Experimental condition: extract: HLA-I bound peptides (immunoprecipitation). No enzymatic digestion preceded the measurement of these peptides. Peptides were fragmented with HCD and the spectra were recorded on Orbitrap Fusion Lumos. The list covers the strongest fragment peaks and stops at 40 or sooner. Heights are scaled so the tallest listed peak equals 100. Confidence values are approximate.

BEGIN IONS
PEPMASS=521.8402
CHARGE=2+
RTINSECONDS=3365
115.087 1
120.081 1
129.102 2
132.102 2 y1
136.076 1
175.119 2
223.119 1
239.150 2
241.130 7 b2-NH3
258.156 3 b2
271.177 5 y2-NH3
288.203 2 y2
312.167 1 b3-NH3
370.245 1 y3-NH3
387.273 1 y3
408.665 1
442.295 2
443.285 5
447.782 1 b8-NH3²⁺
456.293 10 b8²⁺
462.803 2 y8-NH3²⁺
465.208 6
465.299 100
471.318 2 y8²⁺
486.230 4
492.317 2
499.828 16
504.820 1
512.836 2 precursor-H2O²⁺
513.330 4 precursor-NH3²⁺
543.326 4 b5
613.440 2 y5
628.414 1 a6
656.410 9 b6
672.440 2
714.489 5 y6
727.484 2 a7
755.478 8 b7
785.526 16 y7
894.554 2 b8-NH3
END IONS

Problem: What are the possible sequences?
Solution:
  TRATILVRL: near certain

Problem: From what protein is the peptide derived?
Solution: Nitric oxide synthase 3 (NOS3, P29474), residues 775 to 783.